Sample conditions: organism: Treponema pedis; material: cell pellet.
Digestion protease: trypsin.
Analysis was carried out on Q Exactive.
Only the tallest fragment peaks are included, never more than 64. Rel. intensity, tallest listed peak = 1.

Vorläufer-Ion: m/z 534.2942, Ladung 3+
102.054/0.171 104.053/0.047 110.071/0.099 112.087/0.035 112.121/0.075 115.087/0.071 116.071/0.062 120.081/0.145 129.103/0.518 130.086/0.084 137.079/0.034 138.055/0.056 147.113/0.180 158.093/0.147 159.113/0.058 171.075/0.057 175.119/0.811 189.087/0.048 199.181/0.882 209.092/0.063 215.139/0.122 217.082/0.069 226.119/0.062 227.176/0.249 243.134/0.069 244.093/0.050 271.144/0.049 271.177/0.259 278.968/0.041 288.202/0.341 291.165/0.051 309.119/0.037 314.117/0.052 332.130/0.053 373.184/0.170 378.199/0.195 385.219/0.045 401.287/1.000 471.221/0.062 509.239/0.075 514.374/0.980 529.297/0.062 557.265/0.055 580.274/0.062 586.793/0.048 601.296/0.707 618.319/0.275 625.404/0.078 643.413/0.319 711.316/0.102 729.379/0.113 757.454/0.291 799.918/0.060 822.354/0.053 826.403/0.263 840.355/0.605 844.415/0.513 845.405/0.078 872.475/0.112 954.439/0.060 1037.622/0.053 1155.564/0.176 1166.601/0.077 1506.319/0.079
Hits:
1. TDRLDKDNELILR (confidence 0.99)
PTMs: none; Formula: C67H117N21O24; Calculated monoisotopic mass: 1599.8580 Da; Explained intensity: 57%; Bonds covered: 10 of 12; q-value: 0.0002; Protein: Tyrosine--tRNA ligase (tyrS, S6A1P5); Residues: 382-394
Fragment ions: y1 +R (175.12), y2 +L (288.20), y3 +I (401.29), y4 +L (514.37), y5 +E (643.41), y6 +N (757.45), y7 +D (872.48), b2 +TD (217.08), b3 +R (373.18), b5 +LD (601.30), b6 +K (729.38), b7 +D (844.42), y1-NH3 (158.09), y2-NH3 (271.18), y5-H2O (625.40), b7-H2O (826.40), b8-NH3^2 (471.22), a2 (189.09), int. EL-CO (215.14), int. EL (243.13), int. NE (244.09), int. DRL (385.22), immonium E (102.05), immonium R-NH3 (112.09)
Probable second peptide in the scan: LIEMAMSGSK (2+), giving y1 (147.11), b2 (227.18), y3 (291.17), y4 (378.20), y5 (509.24), y6 (580.27), y7 (711.32), y8 (840.36)